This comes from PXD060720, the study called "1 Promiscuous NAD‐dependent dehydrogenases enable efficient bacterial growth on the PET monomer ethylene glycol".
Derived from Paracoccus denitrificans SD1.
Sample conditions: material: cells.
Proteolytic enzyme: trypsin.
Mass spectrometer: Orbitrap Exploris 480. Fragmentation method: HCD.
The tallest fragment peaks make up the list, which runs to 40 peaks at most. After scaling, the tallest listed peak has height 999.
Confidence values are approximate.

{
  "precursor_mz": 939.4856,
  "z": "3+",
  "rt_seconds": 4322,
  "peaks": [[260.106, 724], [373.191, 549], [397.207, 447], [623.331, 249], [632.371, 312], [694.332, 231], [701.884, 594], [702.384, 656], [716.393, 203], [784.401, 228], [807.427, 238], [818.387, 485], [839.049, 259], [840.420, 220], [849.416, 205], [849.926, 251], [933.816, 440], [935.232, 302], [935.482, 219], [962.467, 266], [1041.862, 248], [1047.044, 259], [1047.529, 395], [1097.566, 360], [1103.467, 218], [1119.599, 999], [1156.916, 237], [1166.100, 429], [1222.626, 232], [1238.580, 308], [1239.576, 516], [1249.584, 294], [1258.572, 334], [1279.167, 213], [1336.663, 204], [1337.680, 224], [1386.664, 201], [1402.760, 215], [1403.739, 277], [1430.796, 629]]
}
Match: MQLLHTGQAGPDHPTLPQLAETGYLK (prob. 0.90)
Modified residues: none; Formula: C125H198N34O38S; Theoretical neutral mass: 2815.4327 Da; Intensity explained: 43%; Backbone bonds with an ion: 8 of 25; Protein: SAM-dependent methyltransferase (Pden_1954, A1B3F2); Location: 365-390
Peak assignments:
260.106	b2
373.191	b3
623.331	b5
840.420	b16-18^2
849.416	b16^2
933.816	parent-17^3
1047.044	y20^2
1097.566	y21^2
1119.599	y10
1166.100	y22^2
1222.626	y23^2
1249.584	b12
1279.167	y24^2
1386.664	b13
1430.796	y13